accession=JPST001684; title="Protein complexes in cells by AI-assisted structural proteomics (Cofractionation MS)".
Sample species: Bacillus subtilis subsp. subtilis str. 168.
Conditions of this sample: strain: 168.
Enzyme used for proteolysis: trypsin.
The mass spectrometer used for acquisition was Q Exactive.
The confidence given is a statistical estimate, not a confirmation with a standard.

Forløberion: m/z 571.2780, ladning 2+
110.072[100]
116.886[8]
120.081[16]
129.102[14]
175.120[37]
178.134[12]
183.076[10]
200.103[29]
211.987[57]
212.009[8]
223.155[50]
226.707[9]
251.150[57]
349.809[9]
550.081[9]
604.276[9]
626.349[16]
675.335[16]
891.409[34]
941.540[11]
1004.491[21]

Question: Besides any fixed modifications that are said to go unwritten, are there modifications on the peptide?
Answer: None.

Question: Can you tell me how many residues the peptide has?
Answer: 9 amino acid residues.

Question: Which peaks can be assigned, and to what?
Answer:
- 175.120: y1
- 675.335: y5
- 891.409: y7
- 1004.491: y8
- 251.150: b2
- 223.155: a2
- 110.072: Imm-H

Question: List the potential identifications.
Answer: HLTDEEIER, 99%

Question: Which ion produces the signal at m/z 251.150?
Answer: At m/z 251.150: b2, corresponding to the first 2 residues (HL), charge 1+.